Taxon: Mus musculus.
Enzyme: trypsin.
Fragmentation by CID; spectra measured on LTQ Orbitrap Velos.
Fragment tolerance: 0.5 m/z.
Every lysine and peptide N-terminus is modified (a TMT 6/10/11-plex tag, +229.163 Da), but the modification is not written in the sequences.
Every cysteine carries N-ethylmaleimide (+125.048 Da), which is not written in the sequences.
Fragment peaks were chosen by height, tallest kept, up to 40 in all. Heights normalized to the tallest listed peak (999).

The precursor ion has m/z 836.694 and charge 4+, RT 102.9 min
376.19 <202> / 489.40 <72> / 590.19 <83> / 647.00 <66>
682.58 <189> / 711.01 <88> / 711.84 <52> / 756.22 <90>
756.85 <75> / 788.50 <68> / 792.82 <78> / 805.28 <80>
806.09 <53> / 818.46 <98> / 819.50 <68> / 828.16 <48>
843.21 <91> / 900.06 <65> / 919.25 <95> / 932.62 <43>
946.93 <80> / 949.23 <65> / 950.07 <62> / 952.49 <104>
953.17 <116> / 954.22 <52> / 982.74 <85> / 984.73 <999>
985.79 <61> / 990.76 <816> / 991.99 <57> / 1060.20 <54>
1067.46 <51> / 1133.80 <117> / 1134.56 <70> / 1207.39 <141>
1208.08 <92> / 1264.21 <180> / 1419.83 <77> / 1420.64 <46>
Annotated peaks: 376.19 -> y_1, 489.40 -> y_2, 590.19 -> y_3 or b_10^2, 647.00 -> b_11^2, 682.58 -> b_12^2, 711.01 -> b_13^2, 818.46 -> y_4, 952.49 -> b_18^2, 990.76 -> y_15^2, 1060.20 -> b_20^2, 1133.80 -> b_21^2, 1207.39 -> b_22^2
Hits:
1. HVGPGVLSMANAGPNTNGSQFFICTIK - probable
Modifications: only the fixed ones
Chemical formula: C143[13C]8H237N37[15N]2O42S2
Matched intensity: 40%
Bond coverage: 10 of 26
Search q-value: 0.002
Protein match: Peptidyl-prolyl cis-trans isomerase F, mitochondrial (Ppif, Q99KR7)
Protein's organism: Mus musculus
Precursor neutral mass: 3342.747 Da
Residues the ladder does not order: H1-N11, P14-G18, S19-Q20, C24-T25